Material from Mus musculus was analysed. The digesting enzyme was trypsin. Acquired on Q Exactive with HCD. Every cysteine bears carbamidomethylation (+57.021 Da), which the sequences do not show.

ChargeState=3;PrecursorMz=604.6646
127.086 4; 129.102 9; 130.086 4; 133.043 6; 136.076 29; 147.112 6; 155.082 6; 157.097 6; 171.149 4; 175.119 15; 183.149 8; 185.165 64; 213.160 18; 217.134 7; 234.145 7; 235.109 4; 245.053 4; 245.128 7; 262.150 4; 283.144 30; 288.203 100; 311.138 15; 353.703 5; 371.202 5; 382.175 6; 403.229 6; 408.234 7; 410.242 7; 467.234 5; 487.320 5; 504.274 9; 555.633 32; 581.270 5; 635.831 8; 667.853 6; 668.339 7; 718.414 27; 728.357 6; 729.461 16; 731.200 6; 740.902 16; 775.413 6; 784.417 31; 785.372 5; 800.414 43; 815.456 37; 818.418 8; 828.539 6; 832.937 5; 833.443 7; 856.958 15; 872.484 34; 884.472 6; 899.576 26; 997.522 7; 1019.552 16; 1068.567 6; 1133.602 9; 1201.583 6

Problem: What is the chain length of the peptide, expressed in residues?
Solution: It has 15 residues.

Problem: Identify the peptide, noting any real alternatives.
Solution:
  VLSK[GG]HNFGPITTDIR - near certain

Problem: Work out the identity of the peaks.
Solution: 127.086 is int. GP-28 | 155.082 is int. GP | 175.119 is y1 | 185.165 is a2 | 213.160 is b2 | 288.203 is y2 | 403.229 is y3 | 408.234 is y7^2 | 467.234 is int. SK[GG]H | 504.274 is y4 | 635.831 is y11^2 | 718.414 is y6 | 775.413 is b6-18 | 800.414 is y13^2 | 815.456 is y7 | 856.958 is y14^2 | 872.484 is y8 | 997.522 is b8 | 1019.552 is y9 | 1133.602 is y10

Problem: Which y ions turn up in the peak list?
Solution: y1, y2, y3, y4, y6, y7, y8, y9, y10, y11, y13 and y14.

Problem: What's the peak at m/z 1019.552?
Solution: m/z: 1019.552 | Ion: y9 | Description: the last 9 residues (FGPITTDIR), charge 1+

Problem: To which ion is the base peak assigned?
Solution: For m/z 288.203, the assignment is y2: the last 2 residues (IR), charge 1+.

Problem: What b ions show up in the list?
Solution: b2 and b8.